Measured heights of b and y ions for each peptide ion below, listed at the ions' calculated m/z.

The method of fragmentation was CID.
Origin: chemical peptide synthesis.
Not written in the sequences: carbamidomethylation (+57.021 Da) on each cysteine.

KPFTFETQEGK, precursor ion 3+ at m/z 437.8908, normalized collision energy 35
147.113 / 1 <y1>; 167.092 / 1 <y3 2+>; 187.115 / 1 <b3 2+>; 204.134 / 7 <y2>; 226.155 / 3 <b2>;
231.121 / 2 <y4 2+>; 281.645 / 12 <y5 2+>; 311.173 / 4 <b5 2+>; 333.177 / 5 <y3>; 346.167 / 6 <y6 2+>;
373.223 / 1 <b3>; 375.695 / 20 <b6 2+>; 419.701 / 3 <y7 2+>; 426.219 / 100 <b7 2+>; 461.235 / 11 <y4>;
470.225 / 1 <y8 2+>; 474.271 / 9 <b4>; 490.248 / 5 <b8 2+>; 543.759 / 2 <y9 2+>; 554.769 / 5 <b9 2+>;
562.283 / 28 <y5>; 583.280 / 19 <b10 2+>; 592.285 / 1 <y10 2+>; 621.340 / 9 <b5>; 691.326 / 8 <y6>;
750.382 / 6 <b6>; 838.394 / 1 <y7>; 851.430 / 1 <b7>; 939.442 / 1 <y8>

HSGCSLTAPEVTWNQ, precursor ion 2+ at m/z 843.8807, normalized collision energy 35
261.119 / 4 <y2>; 282.120 / 1 <b3>; 372.161 / 1 <b7 2+>; 442.150 / 1 <b4>; 447.199 / 6 <y3>;
456.206 / 1 <b9 2+>; 529.182 / 1 <b5>; 548.246 / 13 <y4>; 570.261 / 1 <b11 2+>; 642.266 / 9 <b6>;
647.315 / 5 <y5>; 713.825 / 2 <b13 2+>; 743.314 / 17 <b7>; 770.846 / 11 <b14 2+>; 776.357 / 1 <y6>;
814.351 / 100 <b8>; 873.410 / 79 <y7>; 911.404 / 1 <b9>; 944.447 / 17 <y8>; 1040.447 / 7 <b10>;
1045.495 / 8 <y9>; 1139.515 / 30 <b11>; 1158.579 / 1 <y10>; 1240.563 / 14 <b12>; 1245.611 / 1 <y11>;
1405.642 / 1 <y12>; 1426.642 / 10 <b13>; 1540.685 / 3 <b14>

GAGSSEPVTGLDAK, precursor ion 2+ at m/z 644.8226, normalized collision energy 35
186.087 / 1 <b3>; 218.150 / 6 <y2>; 273.119 / 3 <b4>; 333.177 / 15 <y3>; 352.203 / 1 <y7 2+>;
360.151 / 2 <b5>; 400.729 / 2 <y8 2+>; 446.261 / 2 <y4>; 465.251 / 1 <y9 2+>; 489.194 / 12 <b6>;
503.282 / 11 <y5>; 508.767 / 1 <y10 2+>; 552.283 / 5 <y11 2+>; 580.793 / 15 <y12 2+>; 586.247 / 2 <b7>;
604.330 / 21 <y6>; 616.312 / 4 <y13 2+>; 685.315 / 11 <b8>; 703.398 / 2 <y7>; 786.363 / 6 <b9>;
800.451 / 100 <y8>; 843.384 / 12 <b10>; 929.494 / 15 <y9>; 956.468 / 12 <b11>; 1016.526 / 16 <y10>;
1071.495 / 11 <b12>; 1103.558 / 1 <y11>; 1142.532 / 4 <b13>; 1160.579 / 2 <y12>

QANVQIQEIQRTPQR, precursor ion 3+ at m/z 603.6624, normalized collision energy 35
175.119 / 1 <y1>; 200.103 / 1 <b2>; 251.143 / 1 <y4 2+>; 303.178 / 1 <y2>; 314.146 / 1 <b3>;
329.193 / 2 <y5 2+>; 393.222 / 2 <y6 2+>; 400.230 / 4 <y3>; 413.214 / 2 <b4>; 449.764 / 9 <y7 2+>;
501.278 / 2 <y4>; 514.286 / 13 <y8 2+>; 541.273 / 1 <b5>; 578.315 / 41 <y9 2+>; 634.857 / 54 <y10 2+>;
654.357 / 1 <b6>; 654.855 / 1 <b11 2+>; 657.379 / 1 <y5>; 698.886 / 100 <y11 2+>; 705.378 / 1 <b12 2+>;
748.421 / 16 <y12 2+>; 753.905 / 2 <b13 2+>; 782.416 / 1 <b7>; 785.438 / 1 <y6>; 805.442 / 55 <y13 2+>;
817.934 / 1 <b14 2+>; 840.961 / 5 <y14 2+>; 898.522 / 1 <y7>; 911.458 / 1 <b8>; 1024.542 / 1 <b9>;
1027.564 / 1 <y8>

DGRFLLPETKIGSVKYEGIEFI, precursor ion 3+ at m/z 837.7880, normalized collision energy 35
279.170 / 7 <y2>; 295.158 / 1 <b5 2+>; 329.157 / 2 <b3>; 400.227 / 1 <b7 2+>; 408.213 / 2 <y3>;
464.748 / 1 <b8 2+>; 476.225 / 1 <b4>; 515.272 / 2 <b9 2+>; 521.297 / 1 <y4>; 549.297 / 1 <y9 2+>;
578.318 / 4 <y5>; 579.319 / 5 <b10 2+>; 589.309 / 10 <b5>; 635.861 / 16 <b11 2+>; 664.372 / 15 <b12 2+>;
677.866 / 1 <y12 2+>; 702.393 / 72 <b6>; 707.361 / 8 <y6>; 707.888 / 4 <b13 2+>; 741.914 / 6 <y13 2+>;
757.422 / 21 <b14 2+>; 792.438 / 21 <y14 2+>; 799.446 / 27 <b7>; 821.470 / 12 <b15 2+>; 870.424 / 4 <y7>;
903.001 / 10 <b16 2+>; 905.485 / 5 <y16 2+>; 928.489 / 29 <b8>; 962.027 / 2 <y17 2+>; 967.523 / 30 <b17 2+>;
996.033 / 9 <b18 2+>; 998.519 / 9 <y8>; 1018.569 / 1 <y18 2+>; 1029.536 / 16 <b9>; 1052.575 / 68 <b19 2+>;
1097.588 / 4 <y9>; 1117.097 / 100 <b20 2+>; 1157.631 / 9 <b10>; 1184.620 / 5 <y10>; 1190.631 / 12 <b21 2+>;
1198.665 / 1 <y21 2+>; 1241.641 / 17 <y11>; 1270.715 / 2 <b11>; 1327.737 / 1 <b12>; 1354.725 / 7 <y12>;
1414.769 / 1 <b13>; 1482.820 / 1 <y13>; 1513.837 / 1 <b14>; 1583.868 / 1 <y14>; 1641.932 / 1 <b15>;
1712.911 / 1 <y15>; 1804.996 / 1 <b16>

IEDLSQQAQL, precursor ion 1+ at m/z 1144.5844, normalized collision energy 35
331.198 / 1 <y3>; 358.161 / 3 <b3>; 459.256 / 7 <y4>; 471.245 / 2 <b4>; 558.277 / 2 <b5>;
587.315 / 8 <y5>; 674.347 / 10 <y6>; 686.336 / 13 <b6>; 787.431 / 5 <y7>; 814.394 / 42 <b7>;
885.431 / 79 <b8>; 902.458 / 18 <y8>; 1013.490 / 100 <b9>; 1031.500 / 2 <y9>